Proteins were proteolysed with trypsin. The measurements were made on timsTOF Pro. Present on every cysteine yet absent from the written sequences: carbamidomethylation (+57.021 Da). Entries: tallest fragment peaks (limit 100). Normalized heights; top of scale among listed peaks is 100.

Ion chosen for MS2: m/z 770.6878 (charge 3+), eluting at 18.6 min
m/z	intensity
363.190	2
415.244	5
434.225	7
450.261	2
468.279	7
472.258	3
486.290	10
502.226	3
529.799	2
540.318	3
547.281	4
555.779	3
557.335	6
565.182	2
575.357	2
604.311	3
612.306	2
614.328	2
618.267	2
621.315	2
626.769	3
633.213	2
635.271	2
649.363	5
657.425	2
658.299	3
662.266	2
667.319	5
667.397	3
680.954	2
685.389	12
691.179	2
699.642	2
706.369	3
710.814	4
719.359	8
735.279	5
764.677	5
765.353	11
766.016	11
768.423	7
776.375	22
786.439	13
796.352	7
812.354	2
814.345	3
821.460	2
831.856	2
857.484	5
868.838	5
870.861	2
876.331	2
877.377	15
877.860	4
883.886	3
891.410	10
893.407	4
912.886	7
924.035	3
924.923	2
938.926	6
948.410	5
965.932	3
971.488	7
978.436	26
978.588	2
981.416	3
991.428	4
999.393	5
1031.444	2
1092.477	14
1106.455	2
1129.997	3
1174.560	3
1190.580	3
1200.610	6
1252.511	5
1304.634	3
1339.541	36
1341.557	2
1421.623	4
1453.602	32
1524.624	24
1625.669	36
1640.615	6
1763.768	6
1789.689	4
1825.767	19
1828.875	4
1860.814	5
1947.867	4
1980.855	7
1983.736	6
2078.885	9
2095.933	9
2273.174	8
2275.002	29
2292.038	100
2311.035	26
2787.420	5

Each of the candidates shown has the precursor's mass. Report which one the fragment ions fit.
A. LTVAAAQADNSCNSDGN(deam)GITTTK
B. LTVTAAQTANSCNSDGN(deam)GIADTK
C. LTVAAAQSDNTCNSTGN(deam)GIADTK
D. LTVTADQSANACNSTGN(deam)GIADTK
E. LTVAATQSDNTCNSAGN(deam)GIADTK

LTVTAAQTANSCNSDGN(deam)GIADTK, candidate B.

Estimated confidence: very likely
What each peak is: y3 +DTK 363.190, y4 +A 434.225, y7 +N(deam)GI 719.359, y8 +G 776.375, y9 +D 891.410, y10 +S 978.436, y11 +N 1092.477, y12 +C 1252.511, y12(2+) 626.769, y13 +S 1339.541, y14 +N 1453.602, y15 +A 1524.624, y16 +T 1625.669, y17(2+) +Q 877.377, y18(2+) +A 912.886, y19(2+) +A 948.410, y21 +VT 2095.933, b5 486.290, b6 +A 557.335, b7 +Q 685.389, b8 +T 786.439, b9 +A 857.484, b18 1763.768, b20 +IA 1947.867, y17-NH3(2+) 868.838, y21-NH3 2078.885, b5-H2O 468.279, b8-H2O 768.423, precursor-H2O(3+) 764.677